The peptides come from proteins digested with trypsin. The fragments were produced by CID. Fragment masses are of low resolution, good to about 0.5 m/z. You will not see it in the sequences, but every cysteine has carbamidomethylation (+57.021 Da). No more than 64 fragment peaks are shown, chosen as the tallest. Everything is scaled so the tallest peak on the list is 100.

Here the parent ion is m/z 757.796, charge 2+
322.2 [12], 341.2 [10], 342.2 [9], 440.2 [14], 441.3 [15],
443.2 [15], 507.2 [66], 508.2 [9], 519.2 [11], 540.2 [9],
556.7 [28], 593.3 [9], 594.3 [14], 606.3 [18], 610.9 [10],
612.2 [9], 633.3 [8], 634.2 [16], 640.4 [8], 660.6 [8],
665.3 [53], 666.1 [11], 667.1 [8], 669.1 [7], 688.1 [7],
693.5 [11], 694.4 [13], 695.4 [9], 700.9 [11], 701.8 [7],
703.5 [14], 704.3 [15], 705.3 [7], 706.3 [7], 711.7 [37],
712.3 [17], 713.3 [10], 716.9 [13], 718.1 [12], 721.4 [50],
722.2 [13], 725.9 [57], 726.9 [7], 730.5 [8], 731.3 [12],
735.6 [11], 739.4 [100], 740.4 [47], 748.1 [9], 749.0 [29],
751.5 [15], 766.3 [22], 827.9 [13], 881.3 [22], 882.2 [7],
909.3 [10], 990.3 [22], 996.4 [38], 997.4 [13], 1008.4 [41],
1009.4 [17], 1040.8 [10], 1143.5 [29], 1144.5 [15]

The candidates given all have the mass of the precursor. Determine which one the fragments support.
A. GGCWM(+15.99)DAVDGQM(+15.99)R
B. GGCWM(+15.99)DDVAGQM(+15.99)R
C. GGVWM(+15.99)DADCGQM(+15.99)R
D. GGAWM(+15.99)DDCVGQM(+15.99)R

Choice D, GGAWM(+15.99)DDCVGQM(+15.99)R. The counts of b and y ions that match are 5 for A, 4 for B, 5 for C and 15 for D.

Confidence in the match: confident
Ions assigned:
| m/z | ion |
|---|---|
| 322.2 | y(2) |
| 441.3 | y(7)++ |
| 507.2 | y(4) |
| 508.2 | y(4) iso1 |
| 519.2 | b(5) |
| 606.3 | y(5) |
| 634.2 | b(6) |
| 665.3 | y(10)++ |
| 700.9 | y(11)++ |
| 749.0 | parent-H2O++ |
| 766.3 | y(6) |
| 881.3 | y(7) |
| 882.2 | y(7) iso1 |
| 909.3 | b(8) |
| 990.3 | b(9)-H2O |
| 996.4 | y(8) |
| 997.4 | y(8) iso1 |
| 1008.4 | b(9) |
| 1009.4 | b(9) iso1 |
| 1143.5 | y(9) |
| 1144.5 | y(9) iso1 |